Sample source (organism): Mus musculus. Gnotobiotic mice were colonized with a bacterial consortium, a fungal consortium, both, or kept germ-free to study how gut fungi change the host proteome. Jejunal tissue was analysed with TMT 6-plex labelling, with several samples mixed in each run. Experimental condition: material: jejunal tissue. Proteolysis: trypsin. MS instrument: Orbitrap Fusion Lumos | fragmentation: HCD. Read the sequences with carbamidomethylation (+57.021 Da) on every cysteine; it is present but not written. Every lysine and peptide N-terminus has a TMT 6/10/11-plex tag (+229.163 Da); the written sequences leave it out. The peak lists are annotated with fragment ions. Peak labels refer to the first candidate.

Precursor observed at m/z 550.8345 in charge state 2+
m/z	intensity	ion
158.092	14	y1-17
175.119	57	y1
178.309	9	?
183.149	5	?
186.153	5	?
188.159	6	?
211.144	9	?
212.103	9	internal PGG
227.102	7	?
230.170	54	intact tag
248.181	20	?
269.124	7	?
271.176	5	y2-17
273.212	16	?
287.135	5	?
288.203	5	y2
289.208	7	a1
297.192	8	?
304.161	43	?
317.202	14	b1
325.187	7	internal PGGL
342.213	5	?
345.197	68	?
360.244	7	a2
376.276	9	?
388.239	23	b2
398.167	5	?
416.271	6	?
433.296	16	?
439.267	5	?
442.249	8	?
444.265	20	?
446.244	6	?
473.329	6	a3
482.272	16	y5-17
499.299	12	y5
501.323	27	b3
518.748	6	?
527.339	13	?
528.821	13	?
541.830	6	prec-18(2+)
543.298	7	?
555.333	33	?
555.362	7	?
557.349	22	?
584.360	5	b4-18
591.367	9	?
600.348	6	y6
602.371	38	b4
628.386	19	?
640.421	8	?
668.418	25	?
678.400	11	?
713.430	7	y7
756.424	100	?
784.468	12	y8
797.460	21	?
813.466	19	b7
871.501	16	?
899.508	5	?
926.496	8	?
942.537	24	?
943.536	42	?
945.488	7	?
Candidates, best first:
1. SAITPGGLR (prob. 99%)
Calculated mass: 1099.6552 Da
Explained intensity: 34%
Bonds covered: 6 of 8
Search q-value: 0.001
From protein: Serine hydroxymethyltransferase, mitochondrial (Shmt2, Q9CZN7)
Protein positions: 417-425
Order not fixed by the main ion series: P5-G7